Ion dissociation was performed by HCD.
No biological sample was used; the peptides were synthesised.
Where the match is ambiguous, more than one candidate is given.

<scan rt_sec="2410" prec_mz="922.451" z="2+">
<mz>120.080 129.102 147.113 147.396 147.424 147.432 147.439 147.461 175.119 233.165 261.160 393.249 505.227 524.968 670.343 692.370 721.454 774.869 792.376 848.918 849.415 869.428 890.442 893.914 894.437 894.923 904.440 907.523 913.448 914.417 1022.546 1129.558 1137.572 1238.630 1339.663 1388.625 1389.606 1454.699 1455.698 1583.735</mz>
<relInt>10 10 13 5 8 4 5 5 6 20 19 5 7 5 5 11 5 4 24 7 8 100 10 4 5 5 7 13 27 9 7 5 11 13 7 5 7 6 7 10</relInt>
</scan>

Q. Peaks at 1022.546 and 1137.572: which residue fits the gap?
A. Between the peaks lies a gap of 115.026, matching aspartate (D), for which the residue mass is 115.027.

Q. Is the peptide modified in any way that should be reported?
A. Nope.

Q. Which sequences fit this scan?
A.
1. FLEDTTDDGELSKFVK (prob. 0.99)

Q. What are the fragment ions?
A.
120.080	imm(F)
129.102	y1-H2O+
147.113	y1+
233.165	a2+
261.160	b2+
393.249	y3+
505.227	b4+
670.343	y12++
721.454	y6+
792.376	y14++
848.918	y15++
849.415	b15++
907.523	y8+
913.448	parent-H2O++
1022.546	y9+
1137.572	y10+
1238.630	y11+
1339.663	y12+
1454.699	y13+
1455.698	y13+ isotope
1583.735	y14+